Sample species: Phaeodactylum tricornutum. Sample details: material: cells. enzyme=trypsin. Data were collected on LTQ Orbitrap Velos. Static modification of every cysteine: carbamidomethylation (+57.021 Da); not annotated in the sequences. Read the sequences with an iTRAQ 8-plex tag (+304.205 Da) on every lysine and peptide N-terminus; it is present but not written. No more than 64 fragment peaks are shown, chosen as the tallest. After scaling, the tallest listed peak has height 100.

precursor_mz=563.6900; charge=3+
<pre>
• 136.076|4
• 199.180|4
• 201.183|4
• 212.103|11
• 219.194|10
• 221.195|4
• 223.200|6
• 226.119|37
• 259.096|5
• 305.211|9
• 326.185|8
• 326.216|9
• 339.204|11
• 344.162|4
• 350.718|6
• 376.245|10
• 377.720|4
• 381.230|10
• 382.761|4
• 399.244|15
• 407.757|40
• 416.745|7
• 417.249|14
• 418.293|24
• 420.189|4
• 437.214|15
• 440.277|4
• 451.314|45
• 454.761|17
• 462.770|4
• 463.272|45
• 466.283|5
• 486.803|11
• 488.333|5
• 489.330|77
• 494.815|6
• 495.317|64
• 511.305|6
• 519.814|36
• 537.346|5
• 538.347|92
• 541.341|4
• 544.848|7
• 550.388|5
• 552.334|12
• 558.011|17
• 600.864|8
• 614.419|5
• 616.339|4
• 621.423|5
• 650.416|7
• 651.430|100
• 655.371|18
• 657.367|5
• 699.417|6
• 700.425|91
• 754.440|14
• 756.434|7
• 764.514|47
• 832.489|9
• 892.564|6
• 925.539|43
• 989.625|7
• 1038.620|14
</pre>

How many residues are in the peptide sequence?
Residue count: 10.

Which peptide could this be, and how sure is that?
AIPNPQIISK - 0.99

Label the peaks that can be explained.
212.10  internal-PN
226.12  internal-PQ
305.21  whole tag
326.22  y3++
376.25  b1
382.76  y4++
437.21  internal-PNPQ
451.31  y1
486.80  y6-NH3++
489.33  b2
495.32  y6++
538.35  y2
552.33  y7++
558.01  precursor-NH3+++
600.86  y8++
651.43  y3
700.43  b4
764.51  y4
892.56  y5
925.54  b6
989.63  y6
1038.62  b7

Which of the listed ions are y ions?
y1, y2, y3, y4, y5, y6, y7 and y8.

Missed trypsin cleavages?
None were missed.

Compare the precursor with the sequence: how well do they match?
The calculated value is m/z 563.6888, and the resulting error is +2.1 ppm.

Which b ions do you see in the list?
b1, b2, b4, b6 and b7.